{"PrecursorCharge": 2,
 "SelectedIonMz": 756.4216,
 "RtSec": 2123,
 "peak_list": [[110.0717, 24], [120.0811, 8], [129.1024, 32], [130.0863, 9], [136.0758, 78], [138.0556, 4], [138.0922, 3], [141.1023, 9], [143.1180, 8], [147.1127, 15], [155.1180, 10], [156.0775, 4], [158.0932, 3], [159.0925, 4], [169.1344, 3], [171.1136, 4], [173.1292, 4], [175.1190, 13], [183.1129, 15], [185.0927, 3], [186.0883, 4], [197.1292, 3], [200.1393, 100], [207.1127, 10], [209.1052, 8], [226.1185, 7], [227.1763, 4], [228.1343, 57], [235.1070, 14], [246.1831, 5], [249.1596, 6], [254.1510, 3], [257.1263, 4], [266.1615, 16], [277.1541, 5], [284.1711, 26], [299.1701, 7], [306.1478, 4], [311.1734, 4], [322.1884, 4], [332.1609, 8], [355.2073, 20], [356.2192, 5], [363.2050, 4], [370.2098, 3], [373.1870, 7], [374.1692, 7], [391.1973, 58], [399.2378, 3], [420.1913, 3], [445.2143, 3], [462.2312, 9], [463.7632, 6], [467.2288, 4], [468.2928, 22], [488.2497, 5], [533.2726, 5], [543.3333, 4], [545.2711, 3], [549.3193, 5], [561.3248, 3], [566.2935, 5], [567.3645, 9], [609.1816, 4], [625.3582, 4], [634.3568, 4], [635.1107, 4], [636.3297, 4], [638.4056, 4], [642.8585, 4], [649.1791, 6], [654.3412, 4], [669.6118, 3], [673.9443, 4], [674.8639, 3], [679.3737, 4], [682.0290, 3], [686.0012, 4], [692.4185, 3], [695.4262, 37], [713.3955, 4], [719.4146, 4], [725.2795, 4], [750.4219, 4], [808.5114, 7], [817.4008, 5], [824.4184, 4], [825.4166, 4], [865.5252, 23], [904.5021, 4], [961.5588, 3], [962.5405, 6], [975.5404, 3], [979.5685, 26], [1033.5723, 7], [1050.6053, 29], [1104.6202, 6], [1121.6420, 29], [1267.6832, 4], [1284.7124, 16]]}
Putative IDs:
1. NLYAANGIGAVLAHK	99%
Mods: none; Theoretical neutral mass: 1510.8256 Da; Precursor mass error: +2.0 ppm; Precursor neutral mass: 1510.829 Da; Order not fixed by the main ion series: N1-L2
Peak annotations:
m/z 147.1127: y1
m/z 284.1711: y2
m/z 355.2073: y3
m/z 468.2928: y4
m/z 567.3645: y5
m/z 638.4056: y6
m/z 695.4262: y7
m/z 808.5114: y8
m/z 865.5252: y9
m/z 979.5685: y10
m/z 1050.6053: y11
m/z 1121.6420: y12
m/z 561.3248: y12 2+
m/z 1284.7124: y13
m/z 642.8585: y13 2+
m/z 228.1343: b2
m/z 391.1973: b3
m/z 462.2312: b4
m/z 533.2726: b5
m/z 129.1024: y1-H2O
m/z 130.0863: y1-NH3
m/z 266.1615: y2-H2O
m/z 962.5405: y10-NH3
m/z 1033.5723: y11-NH3
m/z 1104.6202: y12-NH3
m/z 1267.6832: y13-NH3
m/z 373.1870: b3-H2O
m/z 374.1692: b3-NH3
m/z 200.1393: a2
m/z 363.2050: a3
m/z 143.1180: int GI-CO
m/z 158.0932: int AN-CO
m/z 171.1136: int GI
m/z 186.0883: int AN
m/z 207.1127: int YA-CO
m/z 209.1052: int AH
m/z 235.1070: int YA
m/z 249.1596: int LY-CO
m/z 257.1263: int AAN
m/z 277.1541: int LY
m/z 299.1701: int GIGA
m/z 322.1884: int LAH
m/z 110.0717: Imm-H
m/z 136.0758: Imm-Y

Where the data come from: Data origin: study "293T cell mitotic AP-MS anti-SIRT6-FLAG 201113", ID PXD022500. Species sampled: Homo sapiens. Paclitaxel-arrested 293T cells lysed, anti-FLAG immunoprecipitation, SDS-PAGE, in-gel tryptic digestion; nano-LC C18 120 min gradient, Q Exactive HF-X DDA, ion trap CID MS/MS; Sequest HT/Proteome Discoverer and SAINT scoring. Recorded for this sample: strain: HEK293T; material: cells; treatment: paclitaxel (mitotic arrest); time: mitosis; medium: DMEM with 10% fetal bovine serum; extract: anti-FLAG immunoprecipitation, in-gel digest. Enzymatic digestion was performed using trypsin. The peptide ions were fragmented by HCD.